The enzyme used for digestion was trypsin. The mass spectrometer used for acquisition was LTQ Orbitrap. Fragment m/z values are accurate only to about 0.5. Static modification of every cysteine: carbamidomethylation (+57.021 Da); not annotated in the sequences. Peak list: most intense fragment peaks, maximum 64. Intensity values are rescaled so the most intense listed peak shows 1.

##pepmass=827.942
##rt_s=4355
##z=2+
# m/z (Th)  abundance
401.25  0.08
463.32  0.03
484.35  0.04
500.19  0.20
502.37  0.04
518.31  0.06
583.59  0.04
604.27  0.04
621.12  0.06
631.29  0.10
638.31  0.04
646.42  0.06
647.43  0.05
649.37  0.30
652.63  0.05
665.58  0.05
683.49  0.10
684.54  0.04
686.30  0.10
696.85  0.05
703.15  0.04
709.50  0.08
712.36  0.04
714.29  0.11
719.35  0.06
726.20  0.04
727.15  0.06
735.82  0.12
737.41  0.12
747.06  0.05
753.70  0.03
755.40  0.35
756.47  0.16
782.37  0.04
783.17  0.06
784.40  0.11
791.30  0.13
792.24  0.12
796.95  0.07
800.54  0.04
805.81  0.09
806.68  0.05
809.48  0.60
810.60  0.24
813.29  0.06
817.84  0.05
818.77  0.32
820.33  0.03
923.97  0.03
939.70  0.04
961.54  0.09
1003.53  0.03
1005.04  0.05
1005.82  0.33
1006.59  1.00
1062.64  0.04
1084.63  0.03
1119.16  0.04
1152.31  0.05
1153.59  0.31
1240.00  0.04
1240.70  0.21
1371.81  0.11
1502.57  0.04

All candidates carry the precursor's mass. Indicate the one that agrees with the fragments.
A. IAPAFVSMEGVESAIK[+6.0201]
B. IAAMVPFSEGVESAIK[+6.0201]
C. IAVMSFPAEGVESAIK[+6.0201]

C, IAVMSFPAEGVESAIK[+6.0201]. b and y ions matched to peaks: 8 for A, 8 for B and 14 for C.

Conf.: 0.99
Matched peaks:
b5-H2O	484.35
b5	502.37
b6-H2O	631.29
b6	649.37
y13++	686.30
y7	709.50
y14++	735.82
prec-H2O++	818.77
b10	1003.53
y10	1006.59
b11-H2O	1084.63
y11	1153.59
y12	1240.70
y13	1371.81